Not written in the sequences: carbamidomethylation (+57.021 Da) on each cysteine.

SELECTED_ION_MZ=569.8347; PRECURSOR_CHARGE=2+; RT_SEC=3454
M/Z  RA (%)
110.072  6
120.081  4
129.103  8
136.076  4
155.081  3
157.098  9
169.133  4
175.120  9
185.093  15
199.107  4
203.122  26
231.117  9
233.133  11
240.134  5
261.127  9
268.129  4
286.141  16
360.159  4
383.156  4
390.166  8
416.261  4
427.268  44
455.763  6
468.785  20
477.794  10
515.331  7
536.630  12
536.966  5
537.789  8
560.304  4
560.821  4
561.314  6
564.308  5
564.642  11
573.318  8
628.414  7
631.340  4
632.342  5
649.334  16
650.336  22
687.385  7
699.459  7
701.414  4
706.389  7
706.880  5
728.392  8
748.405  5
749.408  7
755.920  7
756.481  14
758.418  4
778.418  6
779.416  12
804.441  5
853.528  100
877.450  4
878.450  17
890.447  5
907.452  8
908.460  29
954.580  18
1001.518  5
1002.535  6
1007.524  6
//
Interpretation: SPTPGALVQLR
Certainty: high
Modified residues: none
Calculated monoisotopic mass: 1137.6506 Da
Explained intensity: 45%
Cleavages seen: 8 of 10
Cleavage: one end was not made by the enzyme
Order not fixed by the main ion series: S1-P2, Q9-L10
Annotation: 155.081 [internal PG]; 157.098 [a2]; 175.120 [y1]; 185.093 [b2]; 199.107 [internal PT]; 268.129 [b3-H2O]; 286.141 [b3]; 416.261 [y3]; 427.268 [y8^2]; 468.785 [y9-H2O^2]; 477.794 [y9^2]; 515.331 [y4]; 560.821 [p-H2O^2]; 561.314 [p-NH3^2]; 628.414 [y5]; 699.459 [y6]; 756.481 [y7]; 853.528 [y8]; 954.580 [y9]

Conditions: The protease here was trypsin. Peptides were fragmented with HCD and the spectra were recorded on Orbitrap Fusion Lumos.